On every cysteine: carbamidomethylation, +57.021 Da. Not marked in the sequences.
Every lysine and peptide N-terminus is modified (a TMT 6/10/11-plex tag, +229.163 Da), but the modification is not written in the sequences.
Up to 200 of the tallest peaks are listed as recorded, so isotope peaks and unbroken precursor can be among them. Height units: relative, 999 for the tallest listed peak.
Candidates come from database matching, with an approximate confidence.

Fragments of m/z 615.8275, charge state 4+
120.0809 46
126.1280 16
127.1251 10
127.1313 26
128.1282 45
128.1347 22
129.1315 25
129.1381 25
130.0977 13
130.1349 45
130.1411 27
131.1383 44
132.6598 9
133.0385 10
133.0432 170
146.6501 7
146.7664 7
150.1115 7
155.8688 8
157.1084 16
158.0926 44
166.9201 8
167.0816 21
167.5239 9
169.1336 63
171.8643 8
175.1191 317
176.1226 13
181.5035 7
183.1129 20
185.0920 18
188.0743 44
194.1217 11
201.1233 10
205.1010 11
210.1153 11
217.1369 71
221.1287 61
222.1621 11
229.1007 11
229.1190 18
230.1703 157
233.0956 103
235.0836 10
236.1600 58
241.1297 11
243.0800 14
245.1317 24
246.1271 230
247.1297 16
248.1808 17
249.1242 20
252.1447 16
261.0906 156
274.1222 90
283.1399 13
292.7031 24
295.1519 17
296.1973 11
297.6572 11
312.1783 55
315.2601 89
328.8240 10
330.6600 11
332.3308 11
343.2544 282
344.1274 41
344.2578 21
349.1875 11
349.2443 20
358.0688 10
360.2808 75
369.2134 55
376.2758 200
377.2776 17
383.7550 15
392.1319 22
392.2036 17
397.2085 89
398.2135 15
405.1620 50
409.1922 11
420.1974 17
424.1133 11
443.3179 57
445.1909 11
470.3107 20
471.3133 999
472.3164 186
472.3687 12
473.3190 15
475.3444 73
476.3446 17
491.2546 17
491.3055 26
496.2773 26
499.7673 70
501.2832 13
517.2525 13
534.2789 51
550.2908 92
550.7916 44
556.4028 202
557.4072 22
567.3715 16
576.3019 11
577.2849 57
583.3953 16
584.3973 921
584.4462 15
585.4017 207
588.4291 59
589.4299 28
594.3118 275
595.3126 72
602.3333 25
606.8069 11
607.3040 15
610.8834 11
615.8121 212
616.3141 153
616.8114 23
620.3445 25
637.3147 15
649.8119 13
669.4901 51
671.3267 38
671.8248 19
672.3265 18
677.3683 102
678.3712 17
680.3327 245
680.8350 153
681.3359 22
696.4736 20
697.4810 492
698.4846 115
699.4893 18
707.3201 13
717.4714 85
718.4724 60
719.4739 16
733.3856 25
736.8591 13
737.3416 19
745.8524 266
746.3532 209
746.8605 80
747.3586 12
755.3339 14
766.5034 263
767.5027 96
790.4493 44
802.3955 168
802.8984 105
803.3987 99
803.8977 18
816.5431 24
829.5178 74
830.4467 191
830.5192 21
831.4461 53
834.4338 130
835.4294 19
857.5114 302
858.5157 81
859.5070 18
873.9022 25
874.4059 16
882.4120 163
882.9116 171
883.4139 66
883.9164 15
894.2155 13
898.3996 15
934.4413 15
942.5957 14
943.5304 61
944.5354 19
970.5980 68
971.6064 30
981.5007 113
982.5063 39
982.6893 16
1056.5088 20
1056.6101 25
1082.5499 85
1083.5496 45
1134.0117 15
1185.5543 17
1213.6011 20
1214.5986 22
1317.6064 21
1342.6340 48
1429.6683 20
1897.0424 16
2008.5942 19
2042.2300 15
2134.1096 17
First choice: IQLLCLMEMTFTRPANHR [99%]
Mods: only the fixed ones
Formula: C104[13C]4H179N30[15N]O28S3
Theoretical neutral mass: 2459.2803 Da
Matched intensity: 74%
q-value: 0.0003
Observed mass: 2459.281 Da
Stretches of unproven order: E8-M9, F11-R13, P14-N16
Labelled peaks:
  120.08 immonium F
  126.13 reporter ion
  127.13 reporter ion
  127.13 reporter ion
  128.13 reporter ion
  128.13 reporter ion
  129.13 reporter ion
  129.14 reporter ion
  130.13 reporter ion
  130.14 reporter ion
  131.14 reporter ion
  133.04 immonium C(cam)
  157.11 y1-H2O
  158.09 y1-NH3
  175.12 y1
  176.12 y1 iso1
  205.10 y3-NH3 2+
  217.14 int. LM-CO
  221.13 int. TF-CO
  230.17 tag ion
  233.10 int. MT
  243.08 int. ME-H2O
  245.13 int. LM
  246.13 int. LC-CO
  247.13 int. LC-CO iso1
  249.12 int. TF
  261.09 int. ME
  274.12 int. LC
  283.14 int. PAN
  295.15 y2-NH3
  297.66 y5 2+
  312.18 y2
  315.26 a1
  343.25 b1
  344.26 b1 iso1
  392.13 int. MEM
  405.16 int. CLM
  409.19 y3-NH3
  420.20 int. PANH
  443.32 a2
  471.31 b2
  472.32 b2 iso1
  473.32 b2 iso2
  491.25 y8-NH3 2+
  499.77 y8 2+
  550.29 y9 2+
  550.79 y9 2+ iso1
  556.40 a3
  557.41 a3 iso1
  567.37 b3-NH3
  577.28 y5-NH3
  584.40 b3
  585.40 b3 iso1
  594.31 y5
  595.31 y5 iso1
  606.81 y10-H2O 2+
  607.30 y10-NH3 2+
  669.49 a4
  671.33 y11-H2O 2+
  671.82 y11-H2O 2+ iso1
  672.33 y11-H2O 2+ iso2
  680.33 y11 2+
  680.84 y11 2+ iso1
  681.34 y11 2+ iso2
  697.48 b4
  698.48 b4 iso1
  699.49 b4 iso2
  733.39 y6-NH3
  737.34 y12-NH3 2+
  745.85 y12 2+
  746.35 y12 2+ iso1
  746.86 y12 2+ iso2
  747.36 y12 2+ iso3
  802.40 y13 2+
  802.90 y13 2+ iso1
  803.40 y13 2+ iso2
  803.90 y13 2+ iso3
  829.52 a5
  830.52 a5 iso1
  834.43 y7-NH3
  857.51 b5
  858.52 b5 iso1
  873.90 y14-NH3 2+
  874.41 y14-NH3 2+ iso1
  882.41 y14 2+
  882.91 y14 2+ iso1
  883.41 y14 2+ iso2
  883.92 y14 2+ iso3
  942.60 a6
  970.60 b6
  971.61 b6 iso1
  981.50 y8-NH3
  982.51 y8-NH3 iso1
  1082.55 y9-NH3
  1083.55 y9-NH3 iso1
  1213.60 y10-NH3
  1214.60 y10-NH3 iso1
  1342.63 y11-NH3

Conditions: In terms of species, the sample is from Homo sapiens. Conditions of this sample: material: lung tissue; clinical group: never-smoker lung adenocarcinoma without EGFR or ALK alteration; extract: tryptic peptides, high-pH reversed-phase fraction, global proteome; fraction: 15. Proteolysis: trypsin. Fragmentation by HCD; spectra measured on Q Exactive.